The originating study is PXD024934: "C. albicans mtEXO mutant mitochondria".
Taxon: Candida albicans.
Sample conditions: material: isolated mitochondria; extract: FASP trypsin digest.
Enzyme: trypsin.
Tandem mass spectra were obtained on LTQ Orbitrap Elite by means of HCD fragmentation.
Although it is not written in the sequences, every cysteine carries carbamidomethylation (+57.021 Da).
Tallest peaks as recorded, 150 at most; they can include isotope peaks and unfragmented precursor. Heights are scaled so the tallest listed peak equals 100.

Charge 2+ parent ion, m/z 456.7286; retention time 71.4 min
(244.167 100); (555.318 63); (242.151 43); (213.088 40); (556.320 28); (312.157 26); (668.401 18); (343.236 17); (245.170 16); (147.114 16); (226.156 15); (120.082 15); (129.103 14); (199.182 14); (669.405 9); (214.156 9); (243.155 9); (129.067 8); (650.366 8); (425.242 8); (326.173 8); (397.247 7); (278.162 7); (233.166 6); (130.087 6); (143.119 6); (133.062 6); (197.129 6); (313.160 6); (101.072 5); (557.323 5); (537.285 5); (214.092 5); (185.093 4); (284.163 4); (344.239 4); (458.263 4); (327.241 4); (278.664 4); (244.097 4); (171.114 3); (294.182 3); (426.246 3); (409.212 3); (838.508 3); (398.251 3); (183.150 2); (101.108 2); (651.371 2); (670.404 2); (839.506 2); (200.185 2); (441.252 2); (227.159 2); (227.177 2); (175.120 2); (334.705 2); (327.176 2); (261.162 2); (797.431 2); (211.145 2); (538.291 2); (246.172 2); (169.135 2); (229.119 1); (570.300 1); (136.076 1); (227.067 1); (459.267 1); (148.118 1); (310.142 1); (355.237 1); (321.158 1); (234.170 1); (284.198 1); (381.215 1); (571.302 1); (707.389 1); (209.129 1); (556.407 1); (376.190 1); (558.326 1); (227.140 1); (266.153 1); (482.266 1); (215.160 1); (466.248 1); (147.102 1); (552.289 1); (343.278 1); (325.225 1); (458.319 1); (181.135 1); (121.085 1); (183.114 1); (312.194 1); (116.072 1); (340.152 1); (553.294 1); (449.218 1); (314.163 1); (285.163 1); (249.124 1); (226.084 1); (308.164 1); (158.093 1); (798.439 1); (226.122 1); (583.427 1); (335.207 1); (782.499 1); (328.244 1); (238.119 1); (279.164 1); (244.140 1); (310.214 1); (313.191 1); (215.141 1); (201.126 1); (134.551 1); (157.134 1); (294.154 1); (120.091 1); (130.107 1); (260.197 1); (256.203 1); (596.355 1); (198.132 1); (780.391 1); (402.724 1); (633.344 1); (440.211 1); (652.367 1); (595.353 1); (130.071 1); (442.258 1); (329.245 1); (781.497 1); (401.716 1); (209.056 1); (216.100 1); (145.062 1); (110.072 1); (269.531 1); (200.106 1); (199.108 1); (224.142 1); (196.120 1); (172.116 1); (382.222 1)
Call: DQVEFFK
How sure: high, 90%
Modifications: none
Theoretical neutral mass: 911.4389 Da
Source protein: Aconitate hydratase, mitochondrial (ACO2, A0A1D8PT27)
Protein positions: 770-776
Observed mass: 911.443 Da
Residues the ladder does not order: none
Peak assignments: 101.07 (immonium Q), 101.11 (immonium K), 120.08 (immonium F), 121.09 (immonium F M+1), 129.10 (y1-H2O), 130.09 (y1-NH3), 130.11 (y1-H2O M+1), 147.11 (y1), 148.12 (y1 M+1), 216.10 (a2), 226.08 (b2-H2O), 227.07 (b2-NH3), 244.10 (b2), 294.18 (y2), 326.17 (y5-H2O++), 441.25 (y3), 442.26 (y3 M+1), 552.29 (y4-H2O), 570.30 (y4), 780.39 (y6-NH3), 797.43 (y6), 798.44 (y6 M+1)
Likely interfering peptide: AGIIPDVPK [z=2] - 129.07 (b2), 242.15 (b3), 244.17 (y2), 343.24 (y3), 355.24 (b4), 458.26 (y4), 555.32 (y5), 668.40 (y6), 838.51 (y8)